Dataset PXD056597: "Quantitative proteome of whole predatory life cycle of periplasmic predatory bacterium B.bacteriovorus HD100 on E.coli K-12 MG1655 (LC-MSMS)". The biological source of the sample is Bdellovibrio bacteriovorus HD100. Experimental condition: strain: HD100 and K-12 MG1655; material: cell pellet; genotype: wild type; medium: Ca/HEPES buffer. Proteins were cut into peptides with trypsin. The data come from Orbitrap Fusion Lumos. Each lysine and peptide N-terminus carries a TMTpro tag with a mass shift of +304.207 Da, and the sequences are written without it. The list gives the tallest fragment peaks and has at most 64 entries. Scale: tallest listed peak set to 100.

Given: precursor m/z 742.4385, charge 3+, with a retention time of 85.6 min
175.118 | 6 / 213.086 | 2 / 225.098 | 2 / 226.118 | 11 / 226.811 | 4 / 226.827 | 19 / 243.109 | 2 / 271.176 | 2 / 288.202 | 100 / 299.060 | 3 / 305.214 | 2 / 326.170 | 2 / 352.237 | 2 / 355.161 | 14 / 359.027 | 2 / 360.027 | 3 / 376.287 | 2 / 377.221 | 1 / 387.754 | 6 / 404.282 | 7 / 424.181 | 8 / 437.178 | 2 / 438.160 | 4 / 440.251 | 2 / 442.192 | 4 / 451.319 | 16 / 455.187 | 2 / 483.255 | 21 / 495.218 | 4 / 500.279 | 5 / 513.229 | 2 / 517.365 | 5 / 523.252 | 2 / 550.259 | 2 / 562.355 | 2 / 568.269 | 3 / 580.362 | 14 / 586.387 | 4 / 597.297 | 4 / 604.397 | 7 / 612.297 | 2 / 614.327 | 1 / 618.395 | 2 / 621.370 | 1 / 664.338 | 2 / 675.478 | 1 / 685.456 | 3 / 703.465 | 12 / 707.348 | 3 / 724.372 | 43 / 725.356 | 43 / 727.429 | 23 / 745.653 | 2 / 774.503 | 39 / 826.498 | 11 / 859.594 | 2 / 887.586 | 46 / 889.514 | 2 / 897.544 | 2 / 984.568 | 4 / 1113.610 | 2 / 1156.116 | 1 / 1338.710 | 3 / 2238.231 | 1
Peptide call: VLSVALPQESAVFEK, almost certain, 99%
Modified residues: only the fixed ones
Chemical formula: C90[13C]14H171N19[15N]4O29
Mass error: -1.2 ppm
Explained intensity: 40%
Bond coverage: 12 of 14
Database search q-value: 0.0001
Protein match: ABC-type metal ion transport system, periplasmic component (Bd3371, Q6MI09)
Position in protein: 152-166
Order not fixed by the main ion series: P7-Q8, S10-A11
Fragment annotation:
  451.319 y1
  580.362 y2
  727.429 y3
  826.498 y4
  984.568 y6
  1113.610 y7
  1338.710 y9
  404.282 b1
  517.365 b2
  604.397 b3
  703.465 b4
  774.503 b5
  887.586 b6
  562.355 y2-H2O
  586.387 b3-H2O
  685.456 b4-H2O
  376.287 a1
  859.594 a6
  355.161 int PQE
  442.192 int PQES
  513.229 int PQESA
  612.297 int PQESAV
  305.214 tag ion